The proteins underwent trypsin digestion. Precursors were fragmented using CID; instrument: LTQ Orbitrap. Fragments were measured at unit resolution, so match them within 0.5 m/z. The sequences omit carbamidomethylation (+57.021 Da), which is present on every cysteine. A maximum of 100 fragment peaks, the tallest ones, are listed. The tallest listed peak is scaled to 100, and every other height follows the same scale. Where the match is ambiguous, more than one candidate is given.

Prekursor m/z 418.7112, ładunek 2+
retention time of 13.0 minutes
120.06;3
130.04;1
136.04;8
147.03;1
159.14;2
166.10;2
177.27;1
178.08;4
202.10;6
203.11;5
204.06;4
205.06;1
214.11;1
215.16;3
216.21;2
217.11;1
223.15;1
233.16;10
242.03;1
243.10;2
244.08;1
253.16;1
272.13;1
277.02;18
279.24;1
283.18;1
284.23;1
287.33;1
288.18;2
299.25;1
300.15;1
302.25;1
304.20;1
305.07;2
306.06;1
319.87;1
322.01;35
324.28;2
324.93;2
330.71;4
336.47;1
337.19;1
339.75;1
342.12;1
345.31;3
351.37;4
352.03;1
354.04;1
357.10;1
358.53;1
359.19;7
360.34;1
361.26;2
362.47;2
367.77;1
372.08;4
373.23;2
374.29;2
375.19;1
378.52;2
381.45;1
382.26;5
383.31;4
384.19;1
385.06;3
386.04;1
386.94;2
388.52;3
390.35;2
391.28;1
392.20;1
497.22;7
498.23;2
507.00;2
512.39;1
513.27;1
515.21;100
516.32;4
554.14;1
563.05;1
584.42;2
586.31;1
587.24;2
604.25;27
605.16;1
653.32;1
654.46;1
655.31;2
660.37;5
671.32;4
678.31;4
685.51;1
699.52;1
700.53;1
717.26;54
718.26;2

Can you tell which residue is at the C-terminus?
That is threonine (T).

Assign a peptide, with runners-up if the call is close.
SAYPGQIT
Conf.: 99%

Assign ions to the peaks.
515.21 = y5 | 717.26 = b7 | 322.01 = b3 | 604.25 = b6 | 233.16 = y2 | 136.04 = immonium Y | 497.22 = y5-H2O | 660.37 = y6-H2O | 678.31 = y6 | 516.32 = y5 13C | 215.16 = y2-H2O | 120.06 = y1 | 718.26 = b7 13C | 605.16 = b6 13C

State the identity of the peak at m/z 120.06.
It is y1 at m/z 120.06: the last residue (T), charge 1+.

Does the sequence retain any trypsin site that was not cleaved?
Missed cleavages: none.

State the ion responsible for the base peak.
Ion: y5. m/z: 515.21. Corresponds to the last 5 residues (PGQIT), charge 1+.